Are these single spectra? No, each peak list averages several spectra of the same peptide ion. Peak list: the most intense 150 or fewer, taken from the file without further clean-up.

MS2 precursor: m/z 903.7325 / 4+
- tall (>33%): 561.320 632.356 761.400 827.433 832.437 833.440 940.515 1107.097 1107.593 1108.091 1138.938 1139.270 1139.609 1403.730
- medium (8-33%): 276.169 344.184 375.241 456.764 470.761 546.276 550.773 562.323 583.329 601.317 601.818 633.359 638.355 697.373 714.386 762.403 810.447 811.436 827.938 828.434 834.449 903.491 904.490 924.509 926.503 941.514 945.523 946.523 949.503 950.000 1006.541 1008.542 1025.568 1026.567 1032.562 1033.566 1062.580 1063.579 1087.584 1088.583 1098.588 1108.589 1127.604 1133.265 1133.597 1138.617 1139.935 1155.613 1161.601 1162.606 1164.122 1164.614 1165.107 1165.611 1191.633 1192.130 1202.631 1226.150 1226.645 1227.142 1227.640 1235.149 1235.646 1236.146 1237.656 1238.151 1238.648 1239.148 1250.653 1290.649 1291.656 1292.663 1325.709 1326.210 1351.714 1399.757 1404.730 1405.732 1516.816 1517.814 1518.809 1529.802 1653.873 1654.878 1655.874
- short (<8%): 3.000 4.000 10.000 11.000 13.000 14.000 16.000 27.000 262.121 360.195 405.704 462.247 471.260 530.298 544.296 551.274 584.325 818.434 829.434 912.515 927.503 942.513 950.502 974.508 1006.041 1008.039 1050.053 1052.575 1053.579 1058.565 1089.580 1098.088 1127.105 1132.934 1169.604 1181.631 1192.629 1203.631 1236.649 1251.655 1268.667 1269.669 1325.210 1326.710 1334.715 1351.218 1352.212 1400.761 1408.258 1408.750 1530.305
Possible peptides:
* VVPMKGWLNIFNPTFTLHLLEESIAEAWVTR - secure, 99%
Calculated mass: 3610.9010 Da
Share of listed intensity explained: 59%
Assignments:
| m/z | ion |
|---|---|
| 832.437 | y_7 |
| 1107.593 | y_19 2+ iso1 |
| 761.400 | y_6 |
| 1107.097 | y_19 2+ |
| 632.356 | y_5 |
| 833.440 | y_7 iso1 |
| 1403.730 | y_12 |
| 561.320 | y_4 |
| 827.433 | y_14 2+ |
| 1108.091 | y_19 2+ iso2 |
| 1290.649 | y_11 |
| 1164.614 | y_20 2+ iso1 |
| 1404.730 | y_12 iso1 |
| 1032.562 | y_9 |
| 1516.816 | y_13 |
| 1238.151 | y_21 2+ iso1 |
| 1291.656 | y_11 iso1 |
| 1653.873 | y_14 |
| 1164.122 | y_20 2+ |
| 1161.601 | y_10 |
| 762.403 | y_6 iso1 |
| 1517.814 | y_13 iso1 |
| 1654.878 | y_14 iso1 |
| 1165.107 | y_20 2+ iso2 |
| 1237.656 | y_21 2+ |
| 1238.648 | y_21 2+ iso2 |
| 375.241 | y_3 |
| 945.523 | y_8 |
| 633.359 | y_5 iso1 |
| 1108.589 | y_19 2+ iso3 |
| 276.169 | y_2 |
| 1033.566 | y_9 iso1 |
| 1162.606 | y_10 iso1 |
| 1325.709 | b_23-H2O 2+ iso1 |
| 1025.568 | b_9 |
| 834.449 | y_7 iso2 |
| 562.323 | y_4 iso1 |
| 1062.580 | y_27 3+ |
| 1405.732 | y_12 iso2 |
| 1351.714 | y_23 2+ iso1 |
| 1098.588 | y_19-H2O 2+ iso1 |
| 1292.663 | y_11 iso2 |
| 1326.210 | b_23-H2O 2+ iso2 |
| 946.523 | y_8 iso1 |
| 1008.542 | b_9-NH3 |
| 1518.809 | y_13 iso2 |
| 1655.874 | y_14 iso2 |
| 1155.613 | y_20-NH3 2+ |
| 1165.611 | y_20 2+ iso3 |
| 697.373 | int(PTFTLH) |
| 1026.567 | b_9 iso1 |
| 1239.148 | y_21 2+ iso3 |
| 827.938 | y_14 2+ iso1 |
| 1399.757 | b_12 |
| 1325.210 | b_23-H2O 2+ |
| 1098.088 | y_19-H2O 2+ |
| 1352.212 | y_23 2+ iso2 |
| 1058.565 | y_18 2+ |
| 1351.218 | y_23 2+ |
| 818.434 | y_14-H2O 2+ |
| 1326.710 | b_23-H2O 2+ iso3 |
| 262.121 | int(FN) |
| 1400.761 | b_12 iso1 |
| 544.296 | y_4-NH3 |
| 1050.053 | y_18-NH3 2+ |
| 1008.039 | y_17 2+ |

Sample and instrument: The sample derives from Escherichia coli. Dissociation method: HCD.